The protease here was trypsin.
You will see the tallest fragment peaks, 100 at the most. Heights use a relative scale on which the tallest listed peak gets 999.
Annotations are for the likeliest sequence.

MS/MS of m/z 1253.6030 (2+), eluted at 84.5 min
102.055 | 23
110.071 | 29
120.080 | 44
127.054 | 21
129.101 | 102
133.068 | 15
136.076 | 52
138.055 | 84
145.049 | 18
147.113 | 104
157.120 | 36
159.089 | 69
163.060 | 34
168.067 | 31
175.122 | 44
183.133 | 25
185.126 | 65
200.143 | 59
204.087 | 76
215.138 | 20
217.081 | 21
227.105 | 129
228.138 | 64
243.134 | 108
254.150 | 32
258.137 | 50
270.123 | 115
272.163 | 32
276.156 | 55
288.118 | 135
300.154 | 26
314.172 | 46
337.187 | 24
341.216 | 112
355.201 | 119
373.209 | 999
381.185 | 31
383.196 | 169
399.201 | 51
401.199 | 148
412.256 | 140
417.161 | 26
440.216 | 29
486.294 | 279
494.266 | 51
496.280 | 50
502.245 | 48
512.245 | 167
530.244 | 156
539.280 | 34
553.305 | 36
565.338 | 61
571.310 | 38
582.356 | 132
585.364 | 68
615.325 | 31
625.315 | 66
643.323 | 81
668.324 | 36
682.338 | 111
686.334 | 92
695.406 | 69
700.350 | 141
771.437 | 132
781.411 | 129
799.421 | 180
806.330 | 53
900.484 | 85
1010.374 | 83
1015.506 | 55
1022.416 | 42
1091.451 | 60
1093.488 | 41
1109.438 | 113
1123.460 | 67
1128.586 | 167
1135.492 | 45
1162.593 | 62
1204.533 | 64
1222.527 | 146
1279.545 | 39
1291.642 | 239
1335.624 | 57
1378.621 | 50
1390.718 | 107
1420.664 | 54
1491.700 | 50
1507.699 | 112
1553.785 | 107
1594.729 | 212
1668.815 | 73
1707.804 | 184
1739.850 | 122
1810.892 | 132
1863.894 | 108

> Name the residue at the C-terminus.
That is lysine (K).

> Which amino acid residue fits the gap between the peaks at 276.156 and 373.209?
Delta = 97.053; match: proline (P) (residue mass 97.053).

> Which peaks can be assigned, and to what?
102.055 is a1; 120.080 is immonium F; 129.101 is y1-H2O; 147.113 is y1; 159.089 is immonium W; 185.126 is int(AL); 215.138 is int(LE-CO); 217.081 is b2; 243.134 is int(LE); 276.156 is y2; 288.118 is b3; 300.154 is int(ELG); 314.172 is int(ALE); 355.201 is y3-H2O; 373.209 is y3; 383.196 is b4-H2O; 401.199 is b4; 486.294 is y4; 512.245 is b5-H2O; 530.244 is b5; 585.364 is y5; 625.315 is b6-H2O; 643.323 is b6; 682.338 is b7-H2O; 700.350 is b7; 771.437 is y6; 781.411 is b8-H2O; 799.421 is b8; 900.484 is y7; 1015.506 is y8; 1162.593 is y9; 1291.642 is y10; 1420.664 is y11; 1491.700 is b14; 1507.699 is y12; 1594.729 is y13; 1707.804 is y14; 1863.894 is y16

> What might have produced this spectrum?
#1 ESALELGVLSSEEFDEWVIPEK (prob. 90%)

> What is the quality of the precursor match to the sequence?
The theoretical value, m/z 1253.6154, yields a relative error of -9.9 ppm.

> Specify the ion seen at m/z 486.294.
Peak m/z 486.294 -> y4: the last 4 residues (IPEK), charge 1+.

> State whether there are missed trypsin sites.
Zero.